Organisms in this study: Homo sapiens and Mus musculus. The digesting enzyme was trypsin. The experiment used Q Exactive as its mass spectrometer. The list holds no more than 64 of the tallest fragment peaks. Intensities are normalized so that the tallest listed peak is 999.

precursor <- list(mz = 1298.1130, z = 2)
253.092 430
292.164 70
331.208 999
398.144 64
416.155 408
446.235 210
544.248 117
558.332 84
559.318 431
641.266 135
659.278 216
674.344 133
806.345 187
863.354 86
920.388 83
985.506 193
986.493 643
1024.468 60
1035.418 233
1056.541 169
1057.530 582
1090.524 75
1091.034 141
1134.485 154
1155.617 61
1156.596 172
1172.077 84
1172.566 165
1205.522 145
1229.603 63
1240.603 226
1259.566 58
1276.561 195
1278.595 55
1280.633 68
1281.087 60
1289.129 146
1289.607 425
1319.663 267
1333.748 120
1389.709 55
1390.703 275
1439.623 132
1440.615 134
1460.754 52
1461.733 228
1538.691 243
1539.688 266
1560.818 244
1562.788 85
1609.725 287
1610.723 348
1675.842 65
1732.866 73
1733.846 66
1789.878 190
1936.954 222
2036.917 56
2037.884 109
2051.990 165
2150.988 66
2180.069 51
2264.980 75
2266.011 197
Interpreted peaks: 253.092 = b2 | 292.164 = YK internal | 331.208 = y3 | 398.144 = b3-H2O | 416.155 = b3 | 446.235 = y4 | 544.248 = b4 | 559.318 = y5 | 641.266 = b5-H2O | 659.278 = b5 | 674.344 = y6 | 806.345 = b6 | 863.354 = b7 | 920.388 = b8 | 986.493 = y9 | 1035.418 = b9 | 1057.530 = y10 | 1090.524 = y21^2 | 1091.034 = y21^2 M+1 | 1134.485 = b10 | 1156.596 = y11 | 1172.077 = y22^2 | 1205.522 = b11 | 1240.603 = y23^2 | 1276.561 = b12 | 1289.129 = prec-H2O^2 | 1289.607 = prec-NH3^2 | 1319.663 = y12 | 1390.703 = y13 | 1439.623 = b13 | 1440.615 = b13 M+1 | 1461.733 = y14 | 1538.691 = b14 | 1539.688 = b14 M+1 | 1560.818 = y15 | 1609.725 = b15 | 1610.723 = b15 M+1 | 1675.842 = y16 | 1732.866 = y17 | 1789.878 = y18 | 1936.954 = y19 | 2036.917 = b19 | 2051.990 = y20 | 2180.069 = y21 | 2264.980 = b21
Peptide call: DHYKDFGGDVAAYVAPTNDLN[Deamidated]GVR
Probability correct: 99%
Mods: deamidation on N21
Formula: C114H167N31O39
Monoisotopic mass: 2594.2037 Da
Error: +3.0 ppm
Share of listed intensity explained: 85%
Cleavages seen: 19 of 23
Neutral mass: 2594.211 Da
Residues the ladder does not order: P16-N18, G22-R24